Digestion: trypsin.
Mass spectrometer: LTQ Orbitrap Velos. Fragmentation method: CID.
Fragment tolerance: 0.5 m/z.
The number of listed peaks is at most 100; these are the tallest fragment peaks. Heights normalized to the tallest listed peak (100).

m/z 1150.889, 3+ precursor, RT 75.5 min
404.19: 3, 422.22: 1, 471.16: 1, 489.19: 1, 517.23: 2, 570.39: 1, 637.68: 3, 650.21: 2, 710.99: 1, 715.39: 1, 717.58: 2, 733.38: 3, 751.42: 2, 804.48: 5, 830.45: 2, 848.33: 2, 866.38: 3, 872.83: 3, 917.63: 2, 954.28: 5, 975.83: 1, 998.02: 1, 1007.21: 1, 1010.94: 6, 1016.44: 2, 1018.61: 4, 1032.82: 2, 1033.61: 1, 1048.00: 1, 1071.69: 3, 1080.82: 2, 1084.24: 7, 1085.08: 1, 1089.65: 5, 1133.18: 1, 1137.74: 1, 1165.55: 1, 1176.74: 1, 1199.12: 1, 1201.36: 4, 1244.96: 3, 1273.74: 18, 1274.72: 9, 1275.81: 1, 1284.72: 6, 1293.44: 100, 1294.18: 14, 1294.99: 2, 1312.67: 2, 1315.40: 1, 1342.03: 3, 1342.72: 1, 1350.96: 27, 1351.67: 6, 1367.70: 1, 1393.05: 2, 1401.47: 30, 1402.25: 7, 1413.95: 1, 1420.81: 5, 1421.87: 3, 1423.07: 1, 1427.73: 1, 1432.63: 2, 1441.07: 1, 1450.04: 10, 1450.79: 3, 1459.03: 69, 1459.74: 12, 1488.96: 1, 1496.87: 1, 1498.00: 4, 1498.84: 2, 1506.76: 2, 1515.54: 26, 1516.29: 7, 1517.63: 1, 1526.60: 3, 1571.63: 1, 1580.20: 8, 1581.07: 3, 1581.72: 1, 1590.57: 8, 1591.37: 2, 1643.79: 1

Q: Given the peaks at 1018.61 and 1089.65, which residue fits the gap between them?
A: Observed difference: 71.04. Matching residue: alanine (A). Residue mass: 71.04.

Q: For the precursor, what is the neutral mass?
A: (m/z − 1.00728) × 3 = 3449.645 Da.

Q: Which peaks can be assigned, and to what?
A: 404.19 -> b3-H2O; 733.38 -> b6-H2O; 804.48 -> y7; 866.38 -> b7; 917.63 -> y8; 954.28 -> y17^2+; 1018.61 -> y9; 1071.69 -> y10-H2O; 1084.24 -> y19^2+; 1089.65 -> y10; 1201.36 -> y21^2+; 1244.96 -> y22^2+; 1273.74 -> y12; 1274.72 -> y12 13C; 1293.44 -> y23^2+; 1350.96 -> y24^2+; 1401.47 -> y25^2+; 1420.81 -> y13; 1421.87 -> y13 13C; 1450.04 -> y26-H2O^2+; 1459.03 -> y26^2+; 1498.00 -> b26^2+; 1515.54 -> y27^2+; 1580.20 -> y28^2+; 1590.57 -> b28^2+

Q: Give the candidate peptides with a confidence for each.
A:
1) EYEIDTDPSSFFLYSHVFPSATLSFLGQPR: high, 99%

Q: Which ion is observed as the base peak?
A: The ion at m/z 1293.44 is y23^2+, corresponding to the last 23 residues (PSSFFLYSHVFPSATLSFLGQPR), charge 2+.

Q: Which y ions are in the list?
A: y7, y8, y9, y10, y12, y13, y17, y19, y21, y22, y23, y24, y25, y26, y27 and y28.

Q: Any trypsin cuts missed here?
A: Zero missed sites.

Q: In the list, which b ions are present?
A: b7, b26 and b28.